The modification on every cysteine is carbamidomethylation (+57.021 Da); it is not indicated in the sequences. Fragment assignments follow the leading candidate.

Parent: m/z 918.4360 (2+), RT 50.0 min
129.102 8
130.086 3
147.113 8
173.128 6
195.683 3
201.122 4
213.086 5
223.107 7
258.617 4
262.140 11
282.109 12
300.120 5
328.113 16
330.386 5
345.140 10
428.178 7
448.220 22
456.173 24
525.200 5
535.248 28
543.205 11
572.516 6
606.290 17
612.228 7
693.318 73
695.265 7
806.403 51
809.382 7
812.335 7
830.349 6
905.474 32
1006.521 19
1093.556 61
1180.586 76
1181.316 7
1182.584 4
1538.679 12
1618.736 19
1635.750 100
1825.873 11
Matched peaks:
y1-H2O 129.102
y1-NH3 130.086
y1 147.113
a2 173.128
b2 201.122
int(PS[Formyl]) 213.086
y2 262.140
int(SPS[Formyl]-H2O) 282.109
int(SPS[Formyl]) 300.120
int(PS[Formyl]D) 328.113
y3 448.220
int(PS[Formyl]DQ) 456.173
y4 535.248
int(PS[Formyl]DQS) 543.205
y5 606.290
y6 693.318
y7 806.403
y15-H2O++ 809.382
b8-H2O 812.335
b8 830.349
y8 905.474
y9 1006.521
y10 1093.556
y11 1180.586
y14 1538.679
y15-NH3 1618.736
y15 1635.750
Best candidate: ISPS[Formyl]DQSSTVISASWDK 0.85; alternatively other 0.15
Monoisotopic mass: 1834.8585 Da | Precursor error: -0.6 ppm | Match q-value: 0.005 | Precursor neutral mass: 1834.857 Da

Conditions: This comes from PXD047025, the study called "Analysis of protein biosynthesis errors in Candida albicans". The biological material was derived from Candida albicans. Enzyme: trypsin. Spectra from Q Exactive.